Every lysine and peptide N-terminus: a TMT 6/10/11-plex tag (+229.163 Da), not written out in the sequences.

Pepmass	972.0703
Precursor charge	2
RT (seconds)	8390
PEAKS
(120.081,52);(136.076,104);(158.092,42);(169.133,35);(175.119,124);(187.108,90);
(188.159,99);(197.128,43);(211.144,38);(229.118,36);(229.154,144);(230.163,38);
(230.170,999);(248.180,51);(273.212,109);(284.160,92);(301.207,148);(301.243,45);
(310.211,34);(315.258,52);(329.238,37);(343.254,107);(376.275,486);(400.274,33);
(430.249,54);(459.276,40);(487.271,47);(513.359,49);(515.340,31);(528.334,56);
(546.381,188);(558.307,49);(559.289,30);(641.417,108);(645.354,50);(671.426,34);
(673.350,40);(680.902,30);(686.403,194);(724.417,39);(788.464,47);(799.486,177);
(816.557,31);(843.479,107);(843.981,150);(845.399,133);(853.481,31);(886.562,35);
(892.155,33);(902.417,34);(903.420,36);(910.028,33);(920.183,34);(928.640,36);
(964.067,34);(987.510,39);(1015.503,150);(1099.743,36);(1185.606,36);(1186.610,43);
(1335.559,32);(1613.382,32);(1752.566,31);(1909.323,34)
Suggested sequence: AEGWGDGLLGVIGLK - 0.99
Modifications: only the fixed ones; Molecular formula: C84[13C]8H149N19[15N]2O24; Calculated mass: 1942.1293 Da; Error: -1.7 ppm; Share of listed intensity explained: 49%; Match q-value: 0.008; Protein match: Ectopic P granules protein 5 homolog (Epg5, Q9VE34); Taxon: Drosophila melanogaster; Order taken from the database: G5-D6, L9-G10, V11-I12, G13-L14
What each peak is: 230.170 [tag ion], 273.212 [a1], 301.207 [b1], 376.275 [y1], 430.249 [b2], 459.276 [a3], 487.271 [b3], 546.381 [y3], 645.354 [a4], 673.350 [b4], 845.399 [b6], 902.417 [b7], 903.420 [b7 M+1], 928.640 [y7], 987.510 [a8], 1015.503 [b8], 1185.606 [b10], 1186.610 [b10 M+1]

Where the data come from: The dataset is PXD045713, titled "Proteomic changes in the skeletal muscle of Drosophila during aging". Source organism: Drosophila melanogaster. Recorded for this sample: run type: fraction series; strain: w1118; material: thorax (skeletal muscle), male; mixed conditions: age 1 week and 8 weeks; fraction: 7. Proteins were cut into peptides with trypsin. Fragmentation by HCD; spectra measured on Orbitrap Fusion.